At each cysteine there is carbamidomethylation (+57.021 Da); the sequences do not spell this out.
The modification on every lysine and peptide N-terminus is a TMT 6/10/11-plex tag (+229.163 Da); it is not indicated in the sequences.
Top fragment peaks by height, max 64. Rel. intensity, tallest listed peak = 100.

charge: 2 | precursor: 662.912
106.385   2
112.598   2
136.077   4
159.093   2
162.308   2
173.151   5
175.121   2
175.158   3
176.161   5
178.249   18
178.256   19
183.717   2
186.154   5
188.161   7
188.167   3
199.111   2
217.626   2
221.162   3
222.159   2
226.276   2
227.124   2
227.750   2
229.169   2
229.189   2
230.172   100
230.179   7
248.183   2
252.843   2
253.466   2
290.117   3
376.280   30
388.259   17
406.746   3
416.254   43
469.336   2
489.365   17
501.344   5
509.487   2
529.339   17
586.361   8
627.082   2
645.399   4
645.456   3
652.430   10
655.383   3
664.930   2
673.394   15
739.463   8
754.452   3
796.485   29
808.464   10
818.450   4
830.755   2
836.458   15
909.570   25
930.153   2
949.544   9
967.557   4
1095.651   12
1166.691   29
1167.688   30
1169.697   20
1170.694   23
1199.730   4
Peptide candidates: {"WLGSYLK": "almost certain"}
Molecular formula: C59[13C]8H103N11[15N]2O14
Theoretical neutral mass: 1323.7957 Da
Backbone bonds with an ion: 6 of 6
Species: Desulfitobacterium hafniense
Precursor neutral mass: 1323.809 Da
Residues the ladder does not order: none
Labelled peaks:
106.385   2 ?
112.598   2 ?
136.077   4 Y immonium
159.093   2 W immonium
162.308   2 ?
173.151   5 ?
175.121   2 ?
175.158   3 ?
176.161   5 ?
178.249   18 ?
178.256   19 ?
183.717   2 ?
186.154   5 ?
188.161   7 ?
188.167   3 ?
199.111   2 ?
217.626   2 ?
221.162   3 ?
222.159   2 ?
226.276   2 ?
227.124   2 ?
227.750   2 ?
229.169   2 ?
229.189   2 ?
230.172   100 whole tag
230.179   7 ?
248.183   2 ?
252.843   2 ?
253.466   2 ?
290.117   3 ?
376.280   30 y1
388.259   17 a1
406.746   3 ?
416.254   43 b1
469.336   2 ?
489.365   17 y2
501.344   5 a2
509.487   2 ?
529.339   17 b2
586.361   8 b3
627.082   2 ?
645.399   4 a4
645.456   3 ?
652.430   10 y3
655.383   3 b4-18
664.930   2 ?
673.394   15 b4
739.463   8 y4
754.452   3 ?
796.485   29 y5
808.464   10 a5
818.450   4 b5-18
830.755   2 ?
836.458   15 b5
909.570   25 y6
930.153   2 ?
949.544   9 b6
967.557   4 ?
1095.651   12 ?
1166.691   29 ?
1167.688   30 ?
1169.697   20 ?
1170.694   23 ?
1199.730   4 ?

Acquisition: The sample comes from Desulfitobacterium hafniense DCB-2. Sample details: strain: DCB-2; material: cells; extract: OFF-Gel peptide fraction; fraction: 12. The sample was digested using trypsin. MS2 spectra: HCD, acquired on Orbitrap Fusion Lumos.